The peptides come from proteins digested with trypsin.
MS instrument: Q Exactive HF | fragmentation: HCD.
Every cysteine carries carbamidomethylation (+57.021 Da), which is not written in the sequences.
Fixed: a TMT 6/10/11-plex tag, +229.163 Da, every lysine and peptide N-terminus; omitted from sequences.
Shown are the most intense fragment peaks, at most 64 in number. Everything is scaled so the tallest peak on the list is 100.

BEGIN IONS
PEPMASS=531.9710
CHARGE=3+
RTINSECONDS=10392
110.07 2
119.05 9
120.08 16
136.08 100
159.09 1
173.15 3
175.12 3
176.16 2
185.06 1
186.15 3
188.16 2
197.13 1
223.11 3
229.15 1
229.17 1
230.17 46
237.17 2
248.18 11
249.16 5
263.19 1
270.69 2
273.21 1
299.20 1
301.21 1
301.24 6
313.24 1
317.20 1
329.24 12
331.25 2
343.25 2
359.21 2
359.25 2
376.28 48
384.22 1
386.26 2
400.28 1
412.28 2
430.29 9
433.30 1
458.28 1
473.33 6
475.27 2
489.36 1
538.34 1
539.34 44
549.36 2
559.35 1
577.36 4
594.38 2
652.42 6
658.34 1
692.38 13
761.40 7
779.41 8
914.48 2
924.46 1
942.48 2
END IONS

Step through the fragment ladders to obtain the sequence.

Precursor: m/z 531.9710; charge: 3+; neutral mass: 1592.891 Da.

y ions: C-terminus first, starting mass water plus a proton (19.018):
y1 376.28: +357.26 = K(+229.16)
y2 539.34: +163.06 = Y
y3 652.42: +113.08 = L/I
What is left from the last y ion to MH+: 941.48 = unidentified residues

b series, read from the N-terminus, starting from a proton (1.007):
b1 329.24: +328.23 = V with the terminal +229.16
b2 430.29: +101.05 = T
b3 577.36: +147.07 = F
b4 692.38: +115.02 = D
b5 779.41: +87.03 = S
b6 942.48: +163.07 = Y
Difference between MH+ less water and the last b ion: 633.41 = unidentified residues

Result: VTFDSYLYK, 1592.886 Da (calculated). The mass differences alone cannot distinguish L from I.

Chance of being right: 0.99
Peaks accounted for:
376.28 y1
539.34 y2
652.42 y3
329.24 b1
430.29 b2
577.36 b3
692.38 b4
779.41 b5
942.48 b6
359.25 y1-17
412.28 b2-18
559.35 b3-18
761.40 b5-18
924.46 b6-18
301.24 a1
549.36 a3
914.48 a6
120.08 imm. F
136.08 imm. Y
230.17 cleaved tag